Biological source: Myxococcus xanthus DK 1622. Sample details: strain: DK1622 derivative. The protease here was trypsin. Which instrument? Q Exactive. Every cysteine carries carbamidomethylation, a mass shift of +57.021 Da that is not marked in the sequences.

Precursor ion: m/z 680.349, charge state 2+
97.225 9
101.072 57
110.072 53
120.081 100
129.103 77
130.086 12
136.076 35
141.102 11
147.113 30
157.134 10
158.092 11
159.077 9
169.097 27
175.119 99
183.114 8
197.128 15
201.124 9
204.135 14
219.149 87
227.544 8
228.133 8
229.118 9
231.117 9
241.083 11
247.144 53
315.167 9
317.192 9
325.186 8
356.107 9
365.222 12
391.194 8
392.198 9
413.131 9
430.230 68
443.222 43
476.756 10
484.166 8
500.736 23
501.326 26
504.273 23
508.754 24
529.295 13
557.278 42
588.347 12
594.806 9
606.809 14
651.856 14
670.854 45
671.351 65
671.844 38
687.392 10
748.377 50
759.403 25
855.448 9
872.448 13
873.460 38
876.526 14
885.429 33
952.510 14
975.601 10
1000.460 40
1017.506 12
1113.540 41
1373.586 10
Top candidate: FVLDHCQATLR
Estimated probability: 0.99
Alternatives: none
Mods: only the fixed ones
Chemical formula: C59H94N18O17S
Bonds covered: 7 of 10
Measured neutral mass: 1358.683 Da
Ion assignments: 175.12: y1, 588.35: y5, 748.38: y6, 885.43: y7, 443.22: y7^2, 1000.46: y8, 500.74: y8^2, 1113.54: y9, 557.28: y9^2, 606.81: y10^2, 247.14: b2, 158.09: y1-NH3, 219.15: a2, 201.12: int(LD-CO), 229.12: int(LD), 101.07: imm Q, 110.07: imm H, 120.08: imm F